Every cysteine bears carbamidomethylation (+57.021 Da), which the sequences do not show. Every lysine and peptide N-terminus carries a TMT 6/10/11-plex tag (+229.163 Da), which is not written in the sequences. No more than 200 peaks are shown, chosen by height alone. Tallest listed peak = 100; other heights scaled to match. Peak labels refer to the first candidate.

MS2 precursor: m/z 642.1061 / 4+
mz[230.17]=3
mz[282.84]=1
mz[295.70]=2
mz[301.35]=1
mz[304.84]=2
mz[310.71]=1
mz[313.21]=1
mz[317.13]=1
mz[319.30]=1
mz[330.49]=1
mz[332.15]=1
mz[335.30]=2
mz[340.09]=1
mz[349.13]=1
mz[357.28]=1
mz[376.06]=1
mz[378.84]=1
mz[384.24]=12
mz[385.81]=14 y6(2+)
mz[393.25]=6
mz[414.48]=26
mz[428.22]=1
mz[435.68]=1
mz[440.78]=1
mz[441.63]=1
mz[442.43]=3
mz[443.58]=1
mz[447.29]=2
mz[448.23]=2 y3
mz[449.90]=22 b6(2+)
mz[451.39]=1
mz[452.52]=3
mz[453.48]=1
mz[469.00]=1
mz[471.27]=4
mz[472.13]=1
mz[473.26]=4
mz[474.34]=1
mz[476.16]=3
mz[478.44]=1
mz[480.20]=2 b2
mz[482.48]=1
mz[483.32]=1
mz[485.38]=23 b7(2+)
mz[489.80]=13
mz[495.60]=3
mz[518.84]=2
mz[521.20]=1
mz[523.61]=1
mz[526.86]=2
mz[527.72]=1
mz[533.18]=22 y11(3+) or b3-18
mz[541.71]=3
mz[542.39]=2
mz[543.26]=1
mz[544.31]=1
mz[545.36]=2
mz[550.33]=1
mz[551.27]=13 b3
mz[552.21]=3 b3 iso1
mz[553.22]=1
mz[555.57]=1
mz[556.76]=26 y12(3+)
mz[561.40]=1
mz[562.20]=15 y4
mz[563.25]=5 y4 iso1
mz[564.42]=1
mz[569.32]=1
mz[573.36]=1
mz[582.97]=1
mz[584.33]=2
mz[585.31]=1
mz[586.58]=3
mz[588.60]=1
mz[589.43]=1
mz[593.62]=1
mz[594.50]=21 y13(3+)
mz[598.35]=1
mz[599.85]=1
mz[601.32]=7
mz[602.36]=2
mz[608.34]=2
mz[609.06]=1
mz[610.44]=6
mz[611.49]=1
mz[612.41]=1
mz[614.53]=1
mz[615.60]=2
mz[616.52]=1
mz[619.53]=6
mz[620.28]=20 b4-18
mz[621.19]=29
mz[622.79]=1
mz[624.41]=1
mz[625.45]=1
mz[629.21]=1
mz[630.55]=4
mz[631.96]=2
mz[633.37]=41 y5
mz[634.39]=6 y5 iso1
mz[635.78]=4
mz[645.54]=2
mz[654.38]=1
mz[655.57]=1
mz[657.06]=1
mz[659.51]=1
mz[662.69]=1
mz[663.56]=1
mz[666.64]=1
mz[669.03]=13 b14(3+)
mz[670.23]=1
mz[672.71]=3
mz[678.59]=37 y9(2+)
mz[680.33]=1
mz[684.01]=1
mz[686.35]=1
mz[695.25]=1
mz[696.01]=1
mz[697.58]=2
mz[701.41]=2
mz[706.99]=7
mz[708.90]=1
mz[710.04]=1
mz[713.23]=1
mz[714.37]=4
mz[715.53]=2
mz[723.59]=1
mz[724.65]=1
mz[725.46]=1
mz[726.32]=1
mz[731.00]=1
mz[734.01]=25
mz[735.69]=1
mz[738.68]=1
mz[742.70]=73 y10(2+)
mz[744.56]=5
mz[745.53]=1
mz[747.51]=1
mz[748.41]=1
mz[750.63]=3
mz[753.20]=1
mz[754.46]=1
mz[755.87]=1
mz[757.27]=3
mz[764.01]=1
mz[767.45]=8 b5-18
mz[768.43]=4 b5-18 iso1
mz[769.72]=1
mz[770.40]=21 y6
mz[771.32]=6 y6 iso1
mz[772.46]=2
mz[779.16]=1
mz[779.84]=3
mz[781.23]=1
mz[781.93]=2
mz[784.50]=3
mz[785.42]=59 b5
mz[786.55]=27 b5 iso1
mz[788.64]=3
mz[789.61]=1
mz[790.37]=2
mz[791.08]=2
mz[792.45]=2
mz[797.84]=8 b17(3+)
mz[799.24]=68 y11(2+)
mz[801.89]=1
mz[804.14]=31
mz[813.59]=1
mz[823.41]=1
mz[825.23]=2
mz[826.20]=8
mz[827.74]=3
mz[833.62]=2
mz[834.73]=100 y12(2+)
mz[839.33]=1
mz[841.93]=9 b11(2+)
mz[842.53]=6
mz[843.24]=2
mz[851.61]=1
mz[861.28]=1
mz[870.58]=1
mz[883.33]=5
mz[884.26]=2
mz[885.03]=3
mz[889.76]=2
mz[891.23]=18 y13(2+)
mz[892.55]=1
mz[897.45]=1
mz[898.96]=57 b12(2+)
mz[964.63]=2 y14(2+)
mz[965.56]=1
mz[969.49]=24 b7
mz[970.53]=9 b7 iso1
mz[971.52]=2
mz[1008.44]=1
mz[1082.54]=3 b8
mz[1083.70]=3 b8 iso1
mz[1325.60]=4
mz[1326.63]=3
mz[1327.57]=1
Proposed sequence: SYASFIALQDKLHANLCR
How sure: almost certain, 99%
Could also be: none close
Chemical formula: C109[13C]8H187N29[15N]2O31S
Theoretical neutral mass: 2564.3939 Da
Error: +0.5 ppm
Bond coverage: 14 of 17
Source protein: Phenylalanine--tRNA ligase beta subunit (FRS1, P15624)
Species: Saccharomyces cerevisiae
Precursor neutral mass: 2564.395 Da

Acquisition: The sample comes from Saccharomyces cerevisiae. Sample conditions: run type: fraction series; method: TMT 2-plex, multinotch SPS-MS3, Orbitrap Fusion; fraction: super-fraction 8. MS2 resolution: low (0.5 m/z tolerance).